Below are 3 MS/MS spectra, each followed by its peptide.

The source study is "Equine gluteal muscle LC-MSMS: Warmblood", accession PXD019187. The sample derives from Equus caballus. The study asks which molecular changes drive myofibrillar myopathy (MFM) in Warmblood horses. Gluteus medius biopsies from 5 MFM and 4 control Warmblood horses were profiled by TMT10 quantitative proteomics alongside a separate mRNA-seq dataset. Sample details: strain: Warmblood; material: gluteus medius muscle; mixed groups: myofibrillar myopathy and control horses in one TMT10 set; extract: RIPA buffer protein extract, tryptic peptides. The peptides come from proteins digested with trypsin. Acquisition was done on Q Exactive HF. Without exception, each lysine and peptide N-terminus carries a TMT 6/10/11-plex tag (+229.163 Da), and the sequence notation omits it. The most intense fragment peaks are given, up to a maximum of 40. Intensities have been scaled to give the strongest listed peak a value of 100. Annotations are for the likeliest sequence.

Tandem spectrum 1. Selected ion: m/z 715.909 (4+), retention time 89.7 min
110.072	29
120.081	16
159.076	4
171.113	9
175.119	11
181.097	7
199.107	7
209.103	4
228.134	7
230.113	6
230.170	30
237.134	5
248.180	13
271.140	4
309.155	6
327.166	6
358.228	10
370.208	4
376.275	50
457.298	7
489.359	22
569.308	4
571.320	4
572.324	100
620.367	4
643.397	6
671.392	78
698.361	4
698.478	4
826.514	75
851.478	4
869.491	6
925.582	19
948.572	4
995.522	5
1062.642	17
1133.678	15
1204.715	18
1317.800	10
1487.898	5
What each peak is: 175.12 [y(1) +R]; 826.51 [y(7)]; 925.58 [y(8) +V]; 1062.64 [y(9) +H]; 1133.68 [y(10) +A]; 1204.72 [y(11) +A]; 1317.80 [y(12) +L]; 1487.90 [y(14) +GI]; 358.23 [b(1) +Q]; 457.30 [b(2) +V]; 572.32 [b(3) +D]; 671.39 [b(4) +V]; 869.49 [b(6) +PT]; 851.48 [b(6)-H2O]; 643.40 [a(4)]; 159.08 [TG internal]; 171.11 [GI internal]; 181.10 [PT-H2O internal]; 199.11 [PT internal]; 209.10 [AH internal]; 228.13 [QV internal]; 230.11 [TQ internal]; 237.13 [HV internal]; 309.16 [PTQ-H2O internal]; 327.17 [PTQ internal]; 110.07 [imm H]; 120.08 [imm F]; 230.17 [tag ion]
Putative IDs:
* QVDVPTQTGAFGILAAHVPTLQVLR (near certain)

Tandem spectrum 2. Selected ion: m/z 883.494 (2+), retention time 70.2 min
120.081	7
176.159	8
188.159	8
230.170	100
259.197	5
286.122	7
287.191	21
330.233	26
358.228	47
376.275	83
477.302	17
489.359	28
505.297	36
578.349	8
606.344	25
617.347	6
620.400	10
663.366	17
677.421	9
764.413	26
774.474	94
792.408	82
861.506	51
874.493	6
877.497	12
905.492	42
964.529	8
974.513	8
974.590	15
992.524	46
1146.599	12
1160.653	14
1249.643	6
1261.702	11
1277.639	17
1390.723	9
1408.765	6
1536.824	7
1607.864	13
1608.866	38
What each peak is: 376.28 [y(1) +K]; 489.36 [y(2) +I]; 620.40 [y(3) +M]; 677.42 [y(4) +G]; 774.47 [y(5) +P]; 861.51 [y(6) +S]; 974.59 [y(7) +I]; 1160.65 [y(9) +GE]; 1261.70 [y(10) +T]; 1408.77 [y(11) +F]; 287.19 [b(1) +G]; 358.23 [b(2) +A]; 505.30 [b(3) +F]; 606.34 [b(4) +T]; 663.37 [b(5) +G]; 792.41 [b(6) +E]; 905.49 [b(7) +I]; 992.52 [b(8) +S]; 1146.60 [b(10) +PG]; 1277.64 [b(11) +M]; 1390.72 [b(12) +I]; 974.51 [b(8)-H2O]; 259.20 [a(1)]; 330.23 [a(2)]; 477.30 [a(3)]; 578.35 [a(4)]; 764.41 [a(6)]; 877.50 [a(7)]; 964.53 [a(8)]; 1249.64 [a(11)]; 874.49 [prec-H2O 2+]; 286.12 [PGM internal]; 120.08 [imm F]; 230.17 [tag ion]
Putative IDs:
* GAFTGEISPGMIK (near certain)

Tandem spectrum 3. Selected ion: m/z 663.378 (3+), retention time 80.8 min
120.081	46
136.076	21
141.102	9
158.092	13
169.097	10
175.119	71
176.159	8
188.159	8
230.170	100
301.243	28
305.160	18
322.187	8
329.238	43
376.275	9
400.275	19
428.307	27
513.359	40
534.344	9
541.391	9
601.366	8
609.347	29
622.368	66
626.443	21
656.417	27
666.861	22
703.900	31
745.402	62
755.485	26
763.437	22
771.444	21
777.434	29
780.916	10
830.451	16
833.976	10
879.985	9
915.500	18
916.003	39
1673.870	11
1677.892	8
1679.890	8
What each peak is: 175.12 [y(1) +R]; 601.37 [y(5)]; 400.28 [b(2) +GL]; 513.36 [b(3) +L]; 626.44 [b(4) +I]; 755.49 [b(5) +E]; 158.09 [y(1)-NH3]; 136.08 [imm Y]; 230.17 [tag ion]
Putative IDs:
* GLLIEPAANNYLLAER selected as M+2 (very likely)